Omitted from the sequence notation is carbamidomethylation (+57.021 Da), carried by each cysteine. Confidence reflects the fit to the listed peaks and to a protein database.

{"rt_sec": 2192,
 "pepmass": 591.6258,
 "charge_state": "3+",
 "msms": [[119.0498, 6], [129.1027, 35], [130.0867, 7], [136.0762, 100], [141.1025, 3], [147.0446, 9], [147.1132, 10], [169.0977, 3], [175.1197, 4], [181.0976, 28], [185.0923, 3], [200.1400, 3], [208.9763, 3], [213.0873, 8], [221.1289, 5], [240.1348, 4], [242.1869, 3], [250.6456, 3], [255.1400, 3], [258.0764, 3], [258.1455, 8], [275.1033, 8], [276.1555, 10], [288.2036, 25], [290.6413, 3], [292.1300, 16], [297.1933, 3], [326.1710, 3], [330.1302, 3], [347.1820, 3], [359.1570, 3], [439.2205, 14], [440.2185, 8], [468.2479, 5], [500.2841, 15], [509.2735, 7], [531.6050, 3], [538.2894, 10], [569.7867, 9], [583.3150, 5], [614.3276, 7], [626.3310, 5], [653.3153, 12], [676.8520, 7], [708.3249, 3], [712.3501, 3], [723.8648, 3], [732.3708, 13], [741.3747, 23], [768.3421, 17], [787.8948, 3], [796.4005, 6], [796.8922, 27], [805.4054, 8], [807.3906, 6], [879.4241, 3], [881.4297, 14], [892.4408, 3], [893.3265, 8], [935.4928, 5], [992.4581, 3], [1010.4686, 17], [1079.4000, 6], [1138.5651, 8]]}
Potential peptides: {"YQETLKEIDDVYEK": 0.99}
Modifications: none
Molecular formula: C79H121N17O29
Calculated mass: 1771.8516 Da
Precursor error: +2.2 ppm
Explained intensity: 65%
From protein: Inhibitor of growth protein 2 (ING2, Q9H160)
Protein's organism: Homo sapiens
Marked peaks:
y1-H2O	129.1027
y1-NH3	130.0867
imm. Y	136.0762
y1	147.1132
int(LK)	242.1869
y2-H2O	258.1455
b2-NH3	275.1033
y2	276.1555
b2	292.1300
int(DDV)	330.1302
int(QET)	359.1570
y3	439.2205
y4	538.2894
y9²⁺	569.7867
y10²⁺	626.3310
y5	653.3153
y11²⁺	676.8520
y12-H2O²⁺	732.3708
y12²⁺	741.3747
y6	768.3421
y13-H2O²⁺	796.4005
y13-NH3²⁺	796.8922
y13²⁺	805.4054
y7	881.4297
b7	892.4408
y8-H2O	992.4581
y8	1010.4686
y9	1138.5651

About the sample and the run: The sample analysed here came from Homo sapiens. The protease here was trypsin. Fragmentation: HCD.